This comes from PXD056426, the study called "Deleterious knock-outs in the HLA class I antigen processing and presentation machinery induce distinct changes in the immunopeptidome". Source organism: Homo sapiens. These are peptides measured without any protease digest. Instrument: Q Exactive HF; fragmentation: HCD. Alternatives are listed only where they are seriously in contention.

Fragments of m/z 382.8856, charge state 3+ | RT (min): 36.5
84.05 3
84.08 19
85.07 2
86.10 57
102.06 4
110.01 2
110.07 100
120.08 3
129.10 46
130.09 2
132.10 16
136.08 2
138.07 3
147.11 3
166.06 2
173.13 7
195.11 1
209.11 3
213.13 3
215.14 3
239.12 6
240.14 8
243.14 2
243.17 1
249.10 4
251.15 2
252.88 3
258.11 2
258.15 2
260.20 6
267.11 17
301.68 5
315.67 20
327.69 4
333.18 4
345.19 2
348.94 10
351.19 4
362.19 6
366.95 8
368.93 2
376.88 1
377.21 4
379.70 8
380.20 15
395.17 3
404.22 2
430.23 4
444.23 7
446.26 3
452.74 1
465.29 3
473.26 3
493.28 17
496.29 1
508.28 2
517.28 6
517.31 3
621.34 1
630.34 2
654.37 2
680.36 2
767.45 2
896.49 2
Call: HEIIHAGEKL (high)
Mods: none | Monoisotopic mass: 1145.6193 Da | Backbone bonds with an ion: 8 of 9 | Protein match: Zinc finger protein 254 (ZNF254, O75437) | Location: 256-265 | Measured neutral mass: 1145.635 Da
Annotated peaks:
132.10 y1
260.20 y2
446.26 y4
517.31 y5
654.37 y6
327.69 y6 2+
767.45 y7
267.11 b2
380.20 b3
493.28 b4
630.34 b5
315.67 b5 2+
351.19 b6 2+
379.70 b7 2+
444.23 b8 2+
508.28 b9 2+
243.17 y2-NH3
496.29 y9-H2O 2+
249.10 b2-H2O
362.19 b3-H2O
239.12 a2
465.29 a4
376.88 precursor-H2O 3+
377.21 precursor-NH3 3+
209.11 internal HA
215.14 internal EI-CO
240.14 internal EK-H2O
243.14 internal EI
251.15 internal IH
258.11 internal AGE
258.15 internal EK
395.17 internal HAGE
84.05 immonium E-H2O
84.08 immonium K-NH3
86.10 immonium L/I
102.06 immonium E
110.07 immonium H